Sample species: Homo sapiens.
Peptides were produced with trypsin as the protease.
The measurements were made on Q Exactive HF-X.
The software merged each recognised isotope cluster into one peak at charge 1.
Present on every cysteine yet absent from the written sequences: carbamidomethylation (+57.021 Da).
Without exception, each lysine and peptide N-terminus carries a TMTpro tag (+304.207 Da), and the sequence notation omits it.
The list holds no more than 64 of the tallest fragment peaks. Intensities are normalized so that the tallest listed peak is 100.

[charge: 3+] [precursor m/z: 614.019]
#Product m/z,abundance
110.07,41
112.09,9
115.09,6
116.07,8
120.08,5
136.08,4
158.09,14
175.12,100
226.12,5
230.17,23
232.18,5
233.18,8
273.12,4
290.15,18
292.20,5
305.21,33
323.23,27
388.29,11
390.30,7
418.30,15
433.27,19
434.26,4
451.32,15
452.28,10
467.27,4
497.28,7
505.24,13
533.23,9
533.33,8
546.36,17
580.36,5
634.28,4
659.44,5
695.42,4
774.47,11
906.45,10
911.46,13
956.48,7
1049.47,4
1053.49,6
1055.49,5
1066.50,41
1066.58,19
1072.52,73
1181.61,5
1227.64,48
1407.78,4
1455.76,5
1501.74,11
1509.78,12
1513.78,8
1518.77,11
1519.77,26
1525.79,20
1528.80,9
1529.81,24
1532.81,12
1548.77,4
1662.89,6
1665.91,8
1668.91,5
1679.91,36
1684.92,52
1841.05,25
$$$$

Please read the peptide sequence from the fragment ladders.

The neutral mass of the precursor (m/z 614.019, 3+) is 1839.035 Da.

y series (read from the C-terminus; start 19.018, water plus a proton):
y1 175.12: +156.10 = R
y2 290.15: +115.03 = D
y4 505.24: +215.09 = possibly N + T, or Q + S
y5 634.28: +129.04 = E
y6 1066.58: +432.30 = K(+304.21)
y7 1181.61: +115.03 = D
y9 1407.78: +226.17 = tentatively L/I + L/I
From the last y ion up to MH+: 432.26 = Q with the terminal +304.21

b fragments, read from the N-terminus, starting with one proton (1.007):
b1 433.27: +432.26 = Q with the terminal +304.21
b2 546.36: +113.09 = L/I
b3 659.44: +113.08 = L/I
b4 774.47: +115.03 = D

These singly charged ions give only part of the sequence: QLLDKE[gap 215.09]DR. L is written for L/I.

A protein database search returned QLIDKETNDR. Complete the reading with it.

The gap of 215.09 is TN, calculated 215.091.
Calculated mass 1839.035 Da; observed 1839.035 Da.

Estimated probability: 99%
What each peak is: Imm-R-NH3 = 112.09, y_1-NH3 = 158.09, y_1 = 175.12, y_2-NH3 = 273.12, y_2 = 290.15, cleaved tag = 305.21, b_1 = 433.27, y_4 = 505.24, b_2 = 546.36, y_5 = 634.28, b_3 = 659.44, b_4 = 774.47, y_6 = 1066.58, y_7 = 1181.61, y_9 = 1407.78